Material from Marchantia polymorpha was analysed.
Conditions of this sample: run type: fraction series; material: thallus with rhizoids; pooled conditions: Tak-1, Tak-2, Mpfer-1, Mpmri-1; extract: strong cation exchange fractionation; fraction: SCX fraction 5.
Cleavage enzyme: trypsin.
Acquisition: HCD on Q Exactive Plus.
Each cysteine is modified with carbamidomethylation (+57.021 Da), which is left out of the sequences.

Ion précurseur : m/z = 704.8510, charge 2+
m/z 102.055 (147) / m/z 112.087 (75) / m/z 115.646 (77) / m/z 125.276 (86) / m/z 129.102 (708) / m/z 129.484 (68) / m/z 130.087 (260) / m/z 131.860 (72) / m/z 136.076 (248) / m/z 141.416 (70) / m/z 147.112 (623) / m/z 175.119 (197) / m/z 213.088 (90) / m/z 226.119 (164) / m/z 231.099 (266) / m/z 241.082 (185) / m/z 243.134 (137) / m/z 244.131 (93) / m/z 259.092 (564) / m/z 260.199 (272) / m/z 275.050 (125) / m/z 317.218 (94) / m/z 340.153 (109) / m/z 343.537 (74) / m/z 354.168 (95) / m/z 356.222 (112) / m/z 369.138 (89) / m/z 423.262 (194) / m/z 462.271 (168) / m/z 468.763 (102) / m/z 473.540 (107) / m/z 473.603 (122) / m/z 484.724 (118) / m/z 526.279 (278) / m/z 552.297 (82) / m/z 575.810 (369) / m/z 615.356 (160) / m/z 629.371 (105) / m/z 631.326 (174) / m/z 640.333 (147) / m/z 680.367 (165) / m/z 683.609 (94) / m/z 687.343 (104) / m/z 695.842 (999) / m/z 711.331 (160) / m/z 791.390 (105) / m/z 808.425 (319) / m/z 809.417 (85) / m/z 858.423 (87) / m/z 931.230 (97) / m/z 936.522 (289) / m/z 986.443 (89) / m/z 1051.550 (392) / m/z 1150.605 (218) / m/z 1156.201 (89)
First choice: EEVDKQQEYLK - confident
Elemental formula: C61H97N15O23; Precursor error: -0.5 ppm; Cleavages seen: 10 of 10; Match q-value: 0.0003; Order taken from the database: none
Peak identities: 102.06 is a1, 129.10 is y1-H2O, 130.09 is y1-NH3, 136.08 is Y immonium, 147.11 is y1, 231.10 is a2, 241.08 is b2-H2O, 244.13 is internal DK, 259.09 is b2, 260.20 is y2, 340.15 is b3-H2O, 423.26 is y3, 468.76 is y7^2, 484.72 is b8-H2O^2, 526.28 is y8^2, 552.30 is y4, 575.81 is y9^2, 631.33 is y10-H2O^2, 640.33 is y10^2, 680.37 is y5, 695.84 is precursor-H2O^2, 711.33 is b6-H2O, 791.39 is y6-NH3, 808.43 is y6, 936.52 is y7, 986.44 is b8, 1051.55 is y8, 1150.61 is y9